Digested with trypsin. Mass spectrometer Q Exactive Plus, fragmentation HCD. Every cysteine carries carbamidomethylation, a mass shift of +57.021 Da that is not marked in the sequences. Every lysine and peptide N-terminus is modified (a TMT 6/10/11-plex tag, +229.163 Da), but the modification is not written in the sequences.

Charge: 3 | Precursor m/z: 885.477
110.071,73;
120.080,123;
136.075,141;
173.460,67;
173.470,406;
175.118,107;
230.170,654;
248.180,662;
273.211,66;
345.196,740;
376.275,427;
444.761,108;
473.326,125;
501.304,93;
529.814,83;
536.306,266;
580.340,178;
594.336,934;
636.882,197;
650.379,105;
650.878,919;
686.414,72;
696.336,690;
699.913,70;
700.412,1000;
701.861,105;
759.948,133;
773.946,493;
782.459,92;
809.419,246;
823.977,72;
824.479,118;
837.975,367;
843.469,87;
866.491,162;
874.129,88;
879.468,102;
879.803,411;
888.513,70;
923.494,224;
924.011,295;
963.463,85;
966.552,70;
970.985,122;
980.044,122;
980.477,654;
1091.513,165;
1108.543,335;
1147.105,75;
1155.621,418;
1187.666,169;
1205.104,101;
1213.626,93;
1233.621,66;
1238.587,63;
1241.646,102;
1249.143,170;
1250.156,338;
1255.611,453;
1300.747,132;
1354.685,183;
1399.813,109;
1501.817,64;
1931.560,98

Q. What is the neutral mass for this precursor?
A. A neutral mass of 2653.409 Da follows from (m/z − 1.00728) × 3.

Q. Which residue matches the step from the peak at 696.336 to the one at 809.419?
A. A gap of 113.083 fits leucine or isoleucine (L/I), residue mass 113.084.

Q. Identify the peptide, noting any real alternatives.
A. N[+0.9840]GKEIGEIVFQGNICCK, probability 99%

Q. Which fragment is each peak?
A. 120.080: immonium F; 230.170: cleaved tag; 345.196: b1; 376.275: y1; 444.761: b4 2+; 501.304: b5 2+; 529.814: b6 2+; 536.306: y2; 594.336: b7 2+; 650.878: b8 2+; 696.336: y3; 700.412: b9 2+; 773.946: b10 2+; 809.419: y4; 837.975: b11 2+; 866.491: b12 2+; 879.468: precursor-H2O 3+; 879.803: precursor-NH3 3+; 888.513: b4; 963.463: y6-NH3; 980.044: b14 2+; 980.477: y6; 1091.513: y7-NH3; 1108.543: y7; 1147.105: y16-NH3 2+; 1155.621: y16 2+; 1187.666: b7; 1238.587: y8-NH3; 1255.611: y8; 1300.747: b8; 1354.685: y9; 1399.813: b9

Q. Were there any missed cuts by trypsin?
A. Total missed: 1 (after K3).

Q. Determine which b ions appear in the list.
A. b1, b4, b5, b6, b7, b8, b9, b10, b11, b12 and b14.

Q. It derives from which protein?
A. Uncharacterized protein (CTHT_0070380, G0SHK7, Chaetomium thermophilum), residues 413 to 429.

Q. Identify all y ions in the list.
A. y1, y2, y3, y4, y6, y7, y8, y9 and y16.